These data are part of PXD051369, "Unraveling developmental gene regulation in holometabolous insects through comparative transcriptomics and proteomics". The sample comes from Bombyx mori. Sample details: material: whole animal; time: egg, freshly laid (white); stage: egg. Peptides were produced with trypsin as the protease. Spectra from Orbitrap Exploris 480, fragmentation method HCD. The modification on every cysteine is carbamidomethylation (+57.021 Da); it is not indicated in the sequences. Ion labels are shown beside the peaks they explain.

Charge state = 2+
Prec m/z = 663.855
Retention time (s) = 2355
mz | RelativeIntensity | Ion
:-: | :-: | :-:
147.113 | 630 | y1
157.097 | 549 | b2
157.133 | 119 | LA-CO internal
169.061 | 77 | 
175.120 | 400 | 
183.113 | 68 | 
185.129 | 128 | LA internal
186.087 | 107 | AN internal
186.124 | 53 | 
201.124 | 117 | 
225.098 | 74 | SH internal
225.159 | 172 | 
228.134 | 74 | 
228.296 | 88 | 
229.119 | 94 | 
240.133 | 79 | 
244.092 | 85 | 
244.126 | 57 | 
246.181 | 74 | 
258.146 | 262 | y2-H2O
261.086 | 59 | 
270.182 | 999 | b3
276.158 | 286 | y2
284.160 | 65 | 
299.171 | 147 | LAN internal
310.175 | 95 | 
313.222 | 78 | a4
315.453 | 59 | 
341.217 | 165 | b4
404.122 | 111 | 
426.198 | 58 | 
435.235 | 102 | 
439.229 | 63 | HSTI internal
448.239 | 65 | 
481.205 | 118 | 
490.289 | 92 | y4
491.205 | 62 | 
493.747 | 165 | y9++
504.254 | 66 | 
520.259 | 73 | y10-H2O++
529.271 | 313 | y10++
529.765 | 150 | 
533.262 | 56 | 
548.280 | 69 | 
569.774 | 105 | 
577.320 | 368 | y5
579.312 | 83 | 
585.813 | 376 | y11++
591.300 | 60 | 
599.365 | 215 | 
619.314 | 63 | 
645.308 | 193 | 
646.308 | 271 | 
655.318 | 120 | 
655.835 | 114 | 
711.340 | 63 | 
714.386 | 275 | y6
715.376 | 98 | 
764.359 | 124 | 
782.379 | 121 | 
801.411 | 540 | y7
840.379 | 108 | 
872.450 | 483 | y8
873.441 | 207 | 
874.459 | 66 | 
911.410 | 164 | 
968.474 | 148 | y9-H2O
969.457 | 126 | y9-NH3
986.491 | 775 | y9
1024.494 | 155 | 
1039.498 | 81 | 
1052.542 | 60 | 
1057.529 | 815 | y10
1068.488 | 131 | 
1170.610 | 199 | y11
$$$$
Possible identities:
1. GVLANASHSTIEK 99%
Molecular formula: C56H95N17O20
Calculated monoisotopic mass: 1325.6939 Da
Share of listed intensity explained: 62%
Cleavages seen: 10 of 12
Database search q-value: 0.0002
Neutral mass: 1325.695 Da
Residues whose order the peaks leave open: G1-V2, T10-I11